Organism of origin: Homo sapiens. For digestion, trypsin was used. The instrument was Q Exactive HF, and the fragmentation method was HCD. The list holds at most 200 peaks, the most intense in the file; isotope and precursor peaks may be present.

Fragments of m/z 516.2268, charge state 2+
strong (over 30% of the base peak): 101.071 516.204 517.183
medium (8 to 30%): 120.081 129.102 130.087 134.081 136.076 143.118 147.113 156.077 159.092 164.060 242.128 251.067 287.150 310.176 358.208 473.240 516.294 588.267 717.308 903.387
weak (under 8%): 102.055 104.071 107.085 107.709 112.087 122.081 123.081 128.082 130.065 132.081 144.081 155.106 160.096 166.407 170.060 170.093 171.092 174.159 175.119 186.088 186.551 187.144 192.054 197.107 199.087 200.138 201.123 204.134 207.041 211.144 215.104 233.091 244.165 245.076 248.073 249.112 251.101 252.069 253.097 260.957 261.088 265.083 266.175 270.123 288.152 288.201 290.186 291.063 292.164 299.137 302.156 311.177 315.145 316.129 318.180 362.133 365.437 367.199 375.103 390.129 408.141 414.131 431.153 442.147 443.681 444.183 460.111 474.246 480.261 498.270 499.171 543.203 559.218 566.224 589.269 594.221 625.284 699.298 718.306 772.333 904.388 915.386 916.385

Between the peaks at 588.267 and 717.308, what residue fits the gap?
A gap of 129.041 fits glutamate (E), residue mass 129.043.

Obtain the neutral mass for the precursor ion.
From (m/z − 1.00728) × 2 we get 1030.439 Da.

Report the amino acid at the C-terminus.
K (lysine).

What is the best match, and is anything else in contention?
[Carbamidomethyl]-AWEDYYK
ID confidence: probable

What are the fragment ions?
101.07,a1
717.31,y5
287.15,a2
136.08,imm(Y)
147.11,y1
129.10,y1-H2O
159.09,imm(W)
310.18,y2
903.39,y6
473.24,y3
588.27,y4
130.09,y1-NH3
408.14,int(EDY)
718.31,y5 13C
699.30,y5-H2O
315.15,b2
904.39,y6 13C
245.08,int(ED)
431.15,int(WED)
292.16,y2-H2O
559.22,b4
444.18,b3
594.22,int(WEDY)
589.27,y4 13C
288.15,a2 13C
443.68,y6-NH3++
316.13,int(WE)
390.13,int(EDY-H2O)
311.18,y2 13C
102.06,imm(E)
474.25,y3 13C
160.10,imm(W) 13C

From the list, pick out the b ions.
b2, b3 and b4.

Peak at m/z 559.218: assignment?
The peak at m/z 559.218 comes from b4, that is, the first 4 residues (AWED), charge 1+.

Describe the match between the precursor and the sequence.
The mass error is -0.5 ppm, as the calculated m/z is 516.2271.

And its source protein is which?
Far upstream element-binding protein 3 (FUBP3, Q96I24), residues 519 to 525.